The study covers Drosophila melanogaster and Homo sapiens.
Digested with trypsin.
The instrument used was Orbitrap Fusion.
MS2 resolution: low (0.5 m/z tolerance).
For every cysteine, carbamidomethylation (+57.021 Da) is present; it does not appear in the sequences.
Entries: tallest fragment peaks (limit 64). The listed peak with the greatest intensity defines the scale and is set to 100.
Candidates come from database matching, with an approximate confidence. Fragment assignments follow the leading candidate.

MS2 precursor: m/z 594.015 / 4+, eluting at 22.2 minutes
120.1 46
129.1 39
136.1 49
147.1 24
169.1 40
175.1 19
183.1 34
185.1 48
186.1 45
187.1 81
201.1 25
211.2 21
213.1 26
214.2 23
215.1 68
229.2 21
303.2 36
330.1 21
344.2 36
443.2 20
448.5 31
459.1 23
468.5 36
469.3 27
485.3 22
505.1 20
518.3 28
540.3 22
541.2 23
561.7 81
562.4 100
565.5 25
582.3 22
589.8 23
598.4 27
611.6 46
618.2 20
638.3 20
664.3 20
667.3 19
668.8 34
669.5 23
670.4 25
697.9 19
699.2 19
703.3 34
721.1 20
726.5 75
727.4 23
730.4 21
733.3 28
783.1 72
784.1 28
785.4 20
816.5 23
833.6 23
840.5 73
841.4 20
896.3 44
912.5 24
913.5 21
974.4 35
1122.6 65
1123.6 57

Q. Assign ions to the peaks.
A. y1 +R 175.1; y2 +K 303.2; y5 +SID 618.2; y6 +D 733.3; y7 +Y 896.3; y10^2 +DAI 598.4; y18^3 721.1; b2 +DP 213.1; b11-H2O^2 638.3; b13-H2O^2 730.4; a2 185.1; Y immonium 136.1

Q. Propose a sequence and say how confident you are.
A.
  DPYDKDDEEADAIYDSIDKR: 0.99

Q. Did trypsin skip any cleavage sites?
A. 2 missed: after K5 and K19.

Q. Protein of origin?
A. Pre-mRNA-processing factor 6 (Prp6, Q9VVU6, Drosophila melanogaster), residues 96 to 115.